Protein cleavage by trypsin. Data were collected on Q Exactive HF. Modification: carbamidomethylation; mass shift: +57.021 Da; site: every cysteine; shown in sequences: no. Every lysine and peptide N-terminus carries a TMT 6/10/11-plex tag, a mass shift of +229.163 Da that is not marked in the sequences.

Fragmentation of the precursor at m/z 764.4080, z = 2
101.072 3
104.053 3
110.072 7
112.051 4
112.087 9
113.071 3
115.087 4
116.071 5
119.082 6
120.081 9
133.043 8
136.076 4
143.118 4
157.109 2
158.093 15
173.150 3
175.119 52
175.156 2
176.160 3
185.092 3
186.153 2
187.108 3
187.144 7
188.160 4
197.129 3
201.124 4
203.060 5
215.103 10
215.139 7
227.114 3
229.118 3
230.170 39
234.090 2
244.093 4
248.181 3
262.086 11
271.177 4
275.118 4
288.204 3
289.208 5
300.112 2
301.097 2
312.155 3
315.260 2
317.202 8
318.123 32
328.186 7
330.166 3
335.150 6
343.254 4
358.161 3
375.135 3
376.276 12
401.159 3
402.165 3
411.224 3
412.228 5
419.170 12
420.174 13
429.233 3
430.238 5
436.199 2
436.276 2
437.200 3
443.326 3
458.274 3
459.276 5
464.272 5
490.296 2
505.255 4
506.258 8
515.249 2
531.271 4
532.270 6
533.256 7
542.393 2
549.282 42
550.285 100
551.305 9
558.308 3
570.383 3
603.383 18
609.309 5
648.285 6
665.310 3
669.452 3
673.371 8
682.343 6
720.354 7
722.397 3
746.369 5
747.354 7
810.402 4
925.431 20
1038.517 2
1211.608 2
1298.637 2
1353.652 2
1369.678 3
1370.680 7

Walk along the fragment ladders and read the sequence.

At charge 2+, a precursor m/z of 764.4080 gives a neutral mass of 1526.801 Da.

y ions in order from the C-terminus, measured from water plus a proton (19.018):
y1 175.119: +156.101 = R
y2 288.204: +113.085 = L/I
y4 490.296: +202.092 = a gap that fits A + M, or T + T (order open)
y5 603.383: +113.087 = L/I
y? 1211.608: +608.225 = a gap that this step does not resolve
Intact peptide (MH+) less the final y ion: 316.20 = S with the terminal +229.16

b series, N-terminal residue first, counted from a proton (1.007):
b1 317.202: +316.195 = S with the terminal +229.16
b2 464.272: +147.070 = F
b3 551.305: +87.033 = S
b4 682.343: +131.038 = M
b5 810.402: +128.059 = Q
b6 925.431: +115.029 = D
b7 1038.517: +113.086 = L/I

The steps fix SFSMQDL[202.092]LR, where a mass stands for residues that they leave open. L is written for L/I.

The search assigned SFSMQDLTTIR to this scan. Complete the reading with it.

TT weighs 202.095, for the gap of 202.092.
Whole peptide: calculated 1526.797 Da, measured 1526.801.

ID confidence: 99%
Fragment ions: 175.12 (y1), 288.20 (y2), 490.30 (y4), 603.38 (y5), 1211.61 (y10), 317.20 (b1), 464.27 (b2), 551.31 (b3), 682.34 (b4), 810.40 (b5), 925.43 (b6), 1038.52 (b7), 157.11 (y1-H2O), 158.09 (y1-NH3), 271.18 (y2-NH3), 289.21 (a1), 436.28 (a2), 312.16 (int. DLT-H2O), 330.17 (int. DLT), 375.14 (int. MQD), 101.07 (Q immonium), 104.05 (M immonium), 112.09 (R-NH3 immonium), 120.08 (F immonium), 230.17 (whole tag)